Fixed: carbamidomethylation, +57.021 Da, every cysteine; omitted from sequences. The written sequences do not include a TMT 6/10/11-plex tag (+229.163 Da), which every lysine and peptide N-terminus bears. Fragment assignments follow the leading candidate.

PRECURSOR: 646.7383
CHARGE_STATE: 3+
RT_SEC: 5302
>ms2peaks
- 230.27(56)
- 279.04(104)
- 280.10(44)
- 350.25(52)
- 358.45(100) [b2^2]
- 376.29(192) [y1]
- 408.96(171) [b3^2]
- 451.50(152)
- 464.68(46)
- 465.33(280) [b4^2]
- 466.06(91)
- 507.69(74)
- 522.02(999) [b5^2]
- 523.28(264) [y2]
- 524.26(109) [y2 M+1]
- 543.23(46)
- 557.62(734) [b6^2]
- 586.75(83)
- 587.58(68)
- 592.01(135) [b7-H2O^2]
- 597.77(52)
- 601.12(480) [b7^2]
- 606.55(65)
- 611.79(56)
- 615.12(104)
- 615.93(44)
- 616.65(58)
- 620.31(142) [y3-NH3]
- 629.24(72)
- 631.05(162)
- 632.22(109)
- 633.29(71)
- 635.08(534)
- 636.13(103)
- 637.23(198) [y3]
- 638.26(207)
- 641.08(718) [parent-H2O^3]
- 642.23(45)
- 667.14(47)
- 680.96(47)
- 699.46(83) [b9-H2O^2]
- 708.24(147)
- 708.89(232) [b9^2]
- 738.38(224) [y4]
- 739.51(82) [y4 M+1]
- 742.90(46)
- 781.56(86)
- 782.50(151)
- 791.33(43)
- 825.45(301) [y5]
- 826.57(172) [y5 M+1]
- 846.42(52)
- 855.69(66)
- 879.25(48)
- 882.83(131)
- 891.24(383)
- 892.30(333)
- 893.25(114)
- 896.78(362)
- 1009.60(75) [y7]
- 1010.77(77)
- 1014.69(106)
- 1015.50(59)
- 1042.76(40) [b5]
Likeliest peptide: KQTLLASTNFK
Confidence: 0.99
Monoisotopic mass: 1937.1918 Da
Intensity explained: 54%
Backbone bonds with an ion: 9 of 10
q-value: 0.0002
Protein match: Cilia- and flagella-associated protein 52 (PAPYR_7297, A0ABQ8UDE3)
Residues: 586-596
Taxon: Paratrimastix pyriformis

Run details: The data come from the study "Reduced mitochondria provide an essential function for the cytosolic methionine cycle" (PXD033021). The analysed material came from Paratrimastix pyriformis. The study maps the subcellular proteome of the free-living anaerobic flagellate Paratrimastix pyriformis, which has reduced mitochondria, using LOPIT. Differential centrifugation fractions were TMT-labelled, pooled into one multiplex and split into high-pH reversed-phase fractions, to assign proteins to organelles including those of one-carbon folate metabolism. Sample conditions: material: cells; tmt channels: differential centrifugation subcellular fractions (LOPIT). Enzyme: trypsin. The instrument in this experiment was Orbitrap Fusion; ions were fragmented by CID. Fragments were measured at unit resolution, so match them within 0.5 m/z.